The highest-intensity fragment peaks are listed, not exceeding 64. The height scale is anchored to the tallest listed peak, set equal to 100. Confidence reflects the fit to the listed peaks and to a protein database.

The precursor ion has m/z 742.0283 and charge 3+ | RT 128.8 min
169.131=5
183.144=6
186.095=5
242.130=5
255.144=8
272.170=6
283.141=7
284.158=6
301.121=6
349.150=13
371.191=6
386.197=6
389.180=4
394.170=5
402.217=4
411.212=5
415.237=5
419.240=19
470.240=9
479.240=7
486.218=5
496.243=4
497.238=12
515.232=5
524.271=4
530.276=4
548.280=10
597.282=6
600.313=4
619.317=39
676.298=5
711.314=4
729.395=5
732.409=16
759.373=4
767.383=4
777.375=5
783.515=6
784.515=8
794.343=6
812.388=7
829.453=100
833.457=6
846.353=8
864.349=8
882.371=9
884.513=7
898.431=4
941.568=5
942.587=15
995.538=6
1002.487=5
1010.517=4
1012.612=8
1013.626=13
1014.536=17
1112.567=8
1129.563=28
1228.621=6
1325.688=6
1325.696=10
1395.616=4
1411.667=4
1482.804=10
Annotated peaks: 829.453 y7; 619.317 y5; 419.240 y3; 1014.536 y9; 732.409 y6; 548.280 y4; 882.371 b8-H2O; 255.144 y2-NH3; 283.141 internal GQP; 272.170 y2; 284.158 internal SPV; 415.237 y7²⁺; 1395.616 b13; 1010.517 y18-H2O²⁺; 402.217 y3-NH3; 530.276 y4-H2O
Leading candidate: GEYFTNTSPVNGQPIAEFPR (80%) / GQYFTNTSPVNGQPIAEFPR at M+1 (10%)
The evidence is split between these peptides.
Neutral mass: 2223.063 Da

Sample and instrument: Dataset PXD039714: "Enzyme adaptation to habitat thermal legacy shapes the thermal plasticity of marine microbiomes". Sample conditions: organism: marine sediment microbial community; material: marine sediment proteome. Cleaved with trypsin. Spectra were acquired on TripleTOF 5600.